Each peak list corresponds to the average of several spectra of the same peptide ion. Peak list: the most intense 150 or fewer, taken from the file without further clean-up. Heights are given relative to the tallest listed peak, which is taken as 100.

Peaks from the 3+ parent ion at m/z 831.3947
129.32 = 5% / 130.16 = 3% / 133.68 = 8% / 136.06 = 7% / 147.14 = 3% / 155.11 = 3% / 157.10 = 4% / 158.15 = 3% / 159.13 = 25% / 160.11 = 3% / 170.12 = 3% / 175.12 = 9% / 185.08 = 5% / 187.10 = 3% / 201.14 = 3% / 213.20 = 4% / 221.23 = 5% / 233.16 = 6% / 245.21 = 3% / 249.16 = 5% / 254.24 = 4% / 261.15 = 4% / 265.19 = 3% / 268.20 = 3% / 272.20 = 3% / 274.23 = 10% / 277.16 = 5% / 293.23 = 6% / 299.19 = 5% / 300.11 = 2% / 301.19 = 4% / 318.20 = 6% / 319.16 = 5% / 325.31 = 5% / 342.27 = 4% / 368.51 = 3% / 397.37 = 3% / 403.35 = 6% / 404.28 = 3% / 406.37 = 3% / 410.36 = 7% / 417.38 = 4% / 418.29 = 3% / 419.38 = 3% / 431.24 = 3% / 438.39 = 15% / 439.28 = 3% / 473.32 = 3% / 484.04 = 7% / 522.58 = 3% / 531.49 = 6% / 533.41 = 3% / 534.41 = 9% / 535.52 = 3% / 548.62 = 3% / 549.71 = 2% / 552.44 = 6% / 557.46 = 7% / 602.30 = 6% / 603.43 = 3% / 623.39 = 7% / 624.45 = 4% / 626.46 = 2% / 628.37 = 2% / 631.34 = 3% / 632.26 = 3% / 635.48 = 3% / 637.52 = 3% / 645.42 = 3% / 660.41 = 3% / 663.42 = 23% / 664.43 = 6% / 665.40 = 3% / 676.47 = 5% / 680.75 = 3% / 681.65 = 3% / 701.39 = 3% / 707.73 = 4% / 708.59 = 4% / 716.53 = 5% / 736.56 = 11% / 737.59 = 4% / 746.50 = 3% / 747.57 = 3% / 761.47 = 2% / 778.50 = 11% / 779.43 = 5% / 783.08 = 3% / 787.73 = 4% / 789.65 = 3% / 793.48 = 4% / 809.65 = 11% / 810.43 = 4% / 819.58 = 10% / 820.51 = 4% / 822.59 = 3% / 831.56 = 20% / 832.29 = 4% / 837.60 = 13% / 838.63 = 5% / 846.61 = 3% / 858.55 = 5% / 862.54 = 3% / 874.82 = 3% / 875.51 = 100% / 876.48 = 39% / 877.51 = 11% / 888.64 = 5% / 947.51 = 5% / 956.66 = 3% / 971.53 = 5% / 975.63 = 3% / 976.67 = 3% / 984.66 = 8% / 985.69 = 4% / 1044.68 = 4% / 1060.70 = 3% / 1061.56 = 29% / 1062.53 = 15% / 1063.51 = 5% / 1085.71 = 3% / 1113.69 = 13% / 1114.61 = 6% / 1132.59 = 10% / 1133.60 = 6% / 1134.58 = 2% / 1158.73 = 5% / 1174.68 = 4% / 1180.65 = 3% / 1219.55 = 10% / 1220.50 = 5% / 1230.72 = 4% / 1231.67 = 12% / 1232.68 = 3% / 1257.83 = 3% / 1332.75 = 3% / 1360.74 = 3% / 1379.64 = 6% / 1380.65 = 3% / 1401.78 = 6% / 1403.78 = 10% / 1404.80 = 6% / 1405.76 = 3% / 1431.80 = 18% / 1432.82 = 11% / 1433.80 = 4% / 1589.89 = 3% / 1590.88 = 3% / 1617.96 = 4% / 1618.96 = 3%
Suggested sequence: AARPGVALTFEC[Carbamidomethyl]SAWPDEMEVR (near certain)
PTMs: carbamidomethylation on C12 | Formula: C108H166N30O34S2 | Monoisotopic mass: 2491.1624 Da
Ions assigned:
175.12	y1
274.23	y2
403.35	y3
663.42	y5
778.50	y6
875.51	y7
438.39	y7(2+)
1061.56	y8
1132.59	y9
1219.55	y10
1379.64	y11
299.19	b3
552.44	b6
623.39	b7
736.56	b8
837.60	b9
984.66	b10
1113.69	b11
1360.74	b13
1431.80	b14
1617.96	b15
809.65	b15(2+)
645.42	y5-18
1403.78	a14
534.41	y4 or b6-18
819.58	b9-18 or y13-18(2+)
159.13	Imm-W
624.45	b7 13C
664.43	y5 13C
737.59	b8 13C
779.43	y6 13C
838.63	b9 13C
876.48	y7 13C
985.69	b10 13C
1062.53	y8 13C
1133.60	y9 13C
1220.50	y10 13C
1380.65	y11 13C
1432.82	b14 13C
1618.96	b15 13C

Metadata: Biological source: Zea mays. Ions fragmented via HCD. Fragments were measured at unit resolution, so match them within 0.5 m/z.